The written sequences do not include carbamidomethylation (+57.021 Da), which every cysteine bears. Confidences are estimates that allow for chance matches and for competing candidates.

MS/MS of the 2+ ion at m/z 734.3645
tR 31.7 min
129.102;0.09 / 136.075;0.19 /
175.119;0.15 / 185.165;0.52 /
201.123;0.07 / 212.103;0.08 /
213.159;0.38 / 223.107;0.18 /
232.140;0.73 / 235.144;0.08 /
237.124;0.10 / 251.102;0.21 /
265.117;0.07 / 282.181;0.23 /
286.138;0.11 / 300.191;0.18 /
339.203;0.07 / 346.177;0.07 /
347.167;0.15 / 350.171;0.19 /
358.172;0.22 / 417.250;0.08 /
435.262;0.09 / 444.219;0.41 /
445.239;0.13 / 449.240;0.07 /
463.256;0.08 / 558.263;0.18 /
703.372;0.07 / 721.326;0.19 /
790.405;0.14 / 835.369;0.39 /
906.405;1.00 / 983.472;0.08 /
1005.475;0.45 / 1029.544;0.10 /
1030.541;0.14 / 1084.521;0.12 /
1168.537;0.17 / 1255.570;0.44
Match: VLSYVANYNPN(deam)GR, 99%
Modified residues: deamidation on N11 | Formula: C65H98N18O21 | Matched intensity: 81% | Backbone bonds with an ion: 11 of 12 | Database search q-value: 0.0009 | Source protein: Aminopeptidase N (Anpep, A0A2B4S1E3) | Protein positions: 221-233 | Observed mass: 1466.714 Da
Peak labels: y8 = 906.405 | y2 = 232.140 | a2 = 185.165 | y9 = 1005.475 | y11 = 1255.570 | y4 = 444.219 | y7 = 835.369 | b2 = 213.159 | b3-H2O = 282.181 | int. SY = 251.102 | int. SYV = 350.171 | y6 = 721.326 | imm Y = 136.075 | b3 = 300.191 | y5 = 558.263 | int. SY-CO = 223.107 | y10 = 1168.537 | y1 = 175.119 | y3 = 347.167 | b4-H2O = 445.239 | a4 = 435.262 | b4 = 463.256 | int. NP = 212.103 | int. LS = 201.123

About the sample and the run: Cleaved with trypsin. Precursor fragmentation: HCD.